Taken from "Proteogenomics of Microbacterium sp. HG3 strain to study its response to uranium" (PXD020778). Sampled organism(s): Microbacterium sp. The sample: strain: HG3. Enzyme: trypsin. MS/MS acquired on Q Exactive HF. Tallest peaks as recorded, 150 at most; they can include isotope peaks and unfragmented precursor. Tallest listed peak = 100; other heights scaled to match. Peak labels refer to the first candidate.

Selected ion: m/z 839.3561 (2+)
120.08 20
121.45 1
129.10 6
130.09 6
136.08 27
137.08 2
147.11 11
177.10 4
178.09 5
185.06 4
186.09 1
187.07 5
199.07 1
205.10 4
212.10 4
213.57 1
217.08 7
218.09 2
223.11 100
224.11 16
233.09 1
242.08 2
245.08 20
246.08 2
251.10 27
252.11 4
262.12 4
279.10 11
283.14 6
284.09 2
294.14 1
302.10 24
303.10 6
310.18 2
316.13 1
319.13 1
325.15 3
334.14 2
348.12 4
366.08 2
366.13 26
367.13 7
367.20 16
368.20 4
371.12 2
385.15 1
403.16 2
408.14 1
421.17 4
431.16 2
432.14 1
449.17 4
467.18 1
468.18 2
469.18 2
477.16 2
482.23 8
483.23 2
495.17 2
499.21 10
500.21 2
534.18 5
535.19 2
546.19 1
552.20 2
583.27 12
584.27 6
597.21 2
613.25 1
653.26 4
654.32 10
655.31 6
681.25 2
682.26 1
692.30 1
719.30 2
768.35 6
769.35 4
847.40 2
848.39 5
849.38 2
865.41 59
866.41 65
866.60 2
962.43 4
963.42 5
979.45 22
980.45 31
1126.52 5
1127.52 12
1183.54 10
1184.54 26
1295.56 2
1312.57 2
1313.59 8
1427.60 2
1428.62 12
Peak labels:
Imm-F 120.08
y1-H2O 129.10
y1-NH3 130.09
Imm-Y 136.08
Imm-Y iso1 137.08
y1 147.11
GF-CO internal 177.10
NA internal 186.09
EG internal 187.07
TD-H2O internal 199.07
GF internal 205.10
NP internal 212.10
TD internal 217.08
TD internal iso1 218.09
a2 223.11
a2 iso1 224.11
b2-H2O 233.09
DE internal 245.08
DE internal iso1 246.08
b2 251.10
b2 iso1 252.11
FN internal 262.12
YD internal 279.10
PNA internal 283.14
DEG-H2O internal 284.09
DEG internal 302.10
DEG internal iso1 303.10
y2 310.18
EGF-H2O internal 316.13
EGF internal 334.14
b3-H2O 348.12
b3 366.13
b3 iso1 367.13
y3 367.20
y3 iso1 368.20
YDE internal 408.14
b4-H2O 477.16
y4 482.23
b4 495.17
PNATD internal 499.21
PNATD internal iso1 500.21
b5-H2O 534.18
b5-H2O iso1 535.19
b5 552.20
y5 583.27
y5 iso1 584.27
y6 654.32
b6-H2O 681.25
b6-H2O iso1 682.26
y7 768.35
y7 iso1 769.35
y8-H2O 847.40
y8-NH3 848.39
y8 865.41
y8 iso1 866.41
y9-NH3 962.43
y9-NH3 iso1 963.42
y9 979.45
y10 1126.52
y11 1183.54
y12-NH3 1295.56
y12 1312.57
y13 1427.60
Call: SYDEGFNPNATDGYK
Probability: 0.99
Close rivals: n/a
Mods: none
Monoisotopic mass: 1676.6954 Da
Mass error: +1.3 ppm
Explained intensity: 81%
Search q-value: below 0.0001
Residues the ladder does not order: S1-Y2